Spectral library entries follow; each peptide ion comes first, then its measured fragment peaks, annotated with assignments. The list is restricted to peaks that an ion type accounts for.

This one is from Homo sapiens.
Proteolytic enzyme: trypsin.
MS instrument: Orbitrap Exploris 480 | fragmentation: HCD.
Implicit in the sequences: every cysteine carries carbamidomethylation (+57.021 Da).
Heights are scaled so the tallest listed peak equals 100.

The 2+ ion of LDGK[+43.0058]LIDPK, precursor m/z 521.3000
129.102|16 (y1-H2O)
130.086|2 (y1-NH3)
147.112|12 (y1)
199.180|8 (internal LI-CO)
201.123|12 (a2)
213.087|2 (internal DP)
226.154|8 (y2-H2O)
227.175|5 (internal LI)
229.117|12 (b2)
244.165|100 (y2)
286.140|2 (b3)
342.205|5 (b6++)
344.155|4 (internal DGK[+43.0058])
359.189|8 (y3)
439.234|2 (b4-H2O)
440.213|6 (b4-NH3)
457.242|6 (b4)
472.278|6 (y4)
513.305|2 (internal K[+43.0058]LID)
553.294|8 (b5-NH3)
570.323|6 (b5)
585.360|16 (y5)
666.374|3 (b6-NH3)
781.406|3 (b7-NH3)
796.458|10 (y7-NH3)
798.434|2 (b7)
813.487|10 (y7)
911.482|10 (y8-NH3)
928.503|9 (y8)
Confidence in the match: 0.90